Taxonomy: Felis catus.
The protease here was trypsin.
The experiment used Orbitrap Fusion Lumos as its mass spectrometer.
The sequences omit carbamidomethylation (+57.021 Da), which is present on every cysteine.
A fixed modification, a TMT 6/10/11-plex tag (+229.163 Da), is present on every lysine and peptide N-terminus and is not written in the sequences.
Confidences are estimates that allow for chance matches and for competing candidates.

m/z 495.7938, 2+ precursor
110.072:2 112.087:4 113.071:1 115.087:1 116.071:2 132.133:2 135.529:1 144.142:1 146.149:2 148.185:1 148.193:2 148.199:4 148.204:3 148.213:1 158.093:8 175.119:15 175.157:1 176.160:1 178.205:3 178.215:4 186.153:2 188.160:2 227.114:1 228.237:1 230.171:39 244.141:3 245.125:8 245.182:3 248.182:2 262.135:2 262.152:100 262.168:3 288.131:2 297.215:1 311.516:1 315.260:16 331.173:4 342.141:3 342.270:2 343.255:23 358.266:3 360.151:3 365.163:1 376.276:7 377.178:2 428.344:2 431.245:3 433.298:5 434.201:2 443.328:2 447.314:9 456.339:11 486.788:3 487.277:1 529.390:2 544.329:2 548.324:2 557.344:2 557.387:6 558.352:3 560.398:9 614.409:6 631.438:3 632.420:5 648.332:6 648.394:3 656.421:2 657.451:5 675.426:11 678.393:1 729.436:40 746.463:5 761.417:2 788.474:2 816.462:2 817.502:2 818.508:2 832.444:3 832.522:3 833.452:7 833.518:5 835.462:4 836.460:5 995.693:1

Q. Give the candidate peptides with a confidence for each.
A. ILTGN[Deamidated]SR, probability 0.99

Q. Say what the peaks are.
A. 112.087 imm. R-NH3, 158.093 y(1)-NH3, 175.119 y(1), 230.171 tag ion, 244.141 y(2)-H2O, 245.125 y(2)-NH3, 262.152 y(2), 315.260 a(1), 343.255 b(1), 360.151 y(3)-NH3, 377.178 y(3), 428.344 a(2), 434.201 y(4), 456.339 b(2), 486.788 prec-H2O(2+), 487.277 prec-NH3(2+), 529.390 a(3), 557.387 b(3), 614.409 b(4), 648.332 y(6), 729.436 b(5), 788.474 a(6), 816.462 b(6)